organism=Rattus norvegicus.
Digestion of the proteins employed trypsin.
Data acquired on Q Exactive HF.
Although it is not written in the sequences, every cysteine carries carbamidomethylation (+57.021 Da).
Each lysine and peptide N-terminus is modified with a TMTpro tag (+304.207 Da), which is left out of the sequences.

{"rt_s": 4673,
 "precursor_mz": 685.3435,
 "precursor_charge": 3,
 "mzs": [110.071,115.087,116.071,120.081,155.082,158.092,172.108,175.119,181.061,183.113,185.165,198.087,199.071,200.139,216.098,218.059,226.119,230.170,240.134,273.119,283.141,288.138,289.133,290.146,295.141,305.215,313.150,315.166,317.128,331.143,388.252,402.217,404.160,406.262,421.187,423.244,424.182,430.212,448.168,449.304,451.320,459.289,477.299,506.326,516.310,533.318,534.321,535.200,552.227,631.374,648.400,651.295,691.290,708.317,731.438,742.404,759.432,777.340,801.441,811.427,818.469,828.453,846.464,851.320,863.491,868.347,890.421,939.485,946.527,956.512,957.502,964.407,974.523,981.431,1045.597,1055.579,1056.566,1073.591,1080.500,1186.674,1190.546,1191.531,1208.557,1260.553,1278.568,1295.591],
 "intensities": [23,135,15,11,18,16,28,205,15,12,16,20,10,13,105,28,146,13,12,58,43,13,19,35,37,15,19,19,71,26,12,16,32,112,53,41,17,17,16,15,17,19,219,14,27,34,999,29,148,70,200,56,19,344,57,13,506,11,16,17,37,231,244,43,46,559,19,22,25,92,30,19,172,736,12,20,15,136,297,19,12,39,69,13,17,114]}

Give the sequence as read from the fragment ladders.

The uncharged mass of the precursor at m/z 685.3435 (3+) is 2053.009 Da.

Beginning at water plus a proton (19.018), read the y ions from the C-terminus:
y1 175.119: +156.101 = R
y2 290.146: +115.027 = D
y3 421.187: +131.041 = M
y4 552.227: +131.040 = M
y5 651.295: +99.068 = V
y6 708.317: +57.022 = G
y7 868.347: +160.030 = C(+57.02)
y8 981.431: +113.084 = L/I
y9 1080.500: +99.069 = V
y10 1208.557: +128.057 = Q
y11 1295.591: +87.034 = S
Intact peptide (MH+) less the final y ion: 758.42 = residues not identified by this step

Reading the b ions from the N-terminus, with a proton (1.007) as the start:
b1 406.262: +405.255 = T with the terminal +304.21
b2 477.299: +71.037 = A
b3 534.321: +57.022 = G
b4 631.374: +97.053 = P
b5 759.432: +128.058 = Q
b6 846.464: +87.032 = S
b7 974.523: +128.059 = Q
b8 1073.591: +99.068 = V
b9 1186.674: +113.083 = L/I

The matched peptide is TAGPQSQVLCGVMMDR, calculated mass 2053.008 Da. Note that the steps do not separate L from I.

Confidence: confident, 99%
Peaks accounted for:
ion	m/z
int GP	155.082
y1-NH3	158.092
y1	175.119
int QS-H2O	198.087
int QS	216.098
int CG	218.059
int PQ	226.119
y2-NH3	273.119
int GPQ	283.141
int GVM	288.138
y2	290.146
int PQS-H2O	295.141
cleaved tag	305.215
int PQS	313.150
int SQV	315.166
int CGV	317.128
int LCG	331.143
y3-NH3	404.160
b1	406.262
y3	421.187
int VLCG	430.212
int CGVM	448.168
a2	449.304
b2-H2O	459.289
b2	477.299
a3	506.326
b3-H2O	516.310
b3	534.321
y4-NH3	535.200
y4	552.227
b4	631.374
y5	651.295
y6-NH3	691.290
y6	708.317
a5	731.438
b5-NH3	742.404
b5	759.432
a6	818.469
b6-H2O	828.453
b6	846.464
y7-NH3	851.320
y7	868.347
a7	946.527
b7-H2O	956.512
b7-NH3	957.502
y8-NH3	964.407
b7	974.523
y8	981.431
a8	1045.597
b8-H2O	1055.579
b8-NH3	1056.566
b8	1073.591
y9	1080.500
b9	1186.674
y10-H2O	1190.546
y10-NH3	1191.531
y10	1208.557
y11-NH3	1278.568
y11	1295.591